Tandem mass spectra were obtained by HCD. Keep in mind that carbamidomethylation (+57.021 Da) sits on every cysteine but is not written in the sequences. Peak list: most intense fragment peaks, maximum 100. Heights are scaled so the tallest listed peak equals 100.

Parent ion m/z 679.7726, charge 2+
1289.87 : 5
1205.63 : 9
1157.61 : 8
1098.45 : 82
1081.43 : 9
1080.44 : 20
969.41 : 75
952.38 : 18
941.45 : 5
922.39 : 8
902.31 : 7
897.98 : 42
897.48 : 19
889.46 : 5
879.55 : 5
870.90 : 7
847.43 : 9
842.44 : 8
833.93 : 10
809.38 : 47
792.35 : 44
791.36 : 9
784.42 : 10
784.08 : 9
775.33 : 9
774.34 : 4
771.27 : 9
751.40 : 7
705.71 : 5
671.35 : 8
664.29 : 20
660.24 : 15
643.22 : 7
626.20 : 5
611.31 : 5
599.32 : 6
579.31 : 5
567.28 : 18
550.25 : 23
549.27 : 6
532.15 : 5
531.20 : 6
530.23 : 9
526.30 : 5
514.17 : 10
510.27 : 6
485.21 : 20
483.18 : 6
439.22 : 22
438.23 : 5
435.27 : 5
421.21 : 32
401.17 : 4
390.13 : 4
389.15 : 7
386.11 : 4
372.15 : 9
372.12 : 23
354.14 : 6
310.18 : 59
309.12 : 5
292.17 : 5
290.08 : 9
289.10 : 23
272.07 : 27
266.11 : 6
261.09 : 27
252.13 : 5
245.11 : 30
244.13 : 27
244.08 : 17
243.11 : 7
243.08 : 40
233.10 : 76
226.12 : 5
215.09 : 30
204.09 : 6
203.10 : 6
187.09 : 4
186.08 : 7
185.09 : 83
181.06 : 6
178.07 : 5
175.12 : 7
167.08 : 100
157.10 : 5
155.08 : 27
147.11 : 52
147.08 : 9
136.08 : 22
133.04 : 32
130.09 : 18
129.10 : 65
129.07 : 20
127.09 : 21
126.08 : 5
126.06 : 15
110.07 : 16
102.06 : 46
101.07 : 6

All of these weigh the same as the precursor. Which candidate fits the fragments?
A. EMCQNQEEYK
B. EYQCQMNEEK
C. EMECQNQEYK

Choose C, EMECQNQEYK. Matched b and y ions by option: 5 for A, 1 for B and 10 for C.

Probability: 0.99
Annotated peaks: immonium Q (101.07); a1 (102.06); y1-H2O (129.10); y1-NH3 (130.09); immonium C(cam) (133.04); immonium Y (136.08); y1 (147.11); a2 (233.10); b2-H2O (243.08); internal QN (243.11); b2 (261.09); internal EC-H2O (272.07); internal CQ (289.10); internal EC (290.08); y2-H2O (292.17); y2 (310.18); internal NQE-H2O (354.14); b3-H2O (372.12); internal NQE (372.15); b3 (390.13); y3-H2O (421.21); y3 (439.22); y7 2+ (485.21); internal CQNQ (531.20); b4-H2O (532.15); y4-H2O (549.27); y4-NH3 (550.25); y4 (567.28); y5-NH3 (664.29); y6-H2O (791.36); y6-NH3 (792.35); y6 (809.38); b7-H2O (902.31); y7-NH3 (952.38); y7 (969.41); y8-H2O (1080.44); y8-NH3 (1081.43); y8 (1098.45)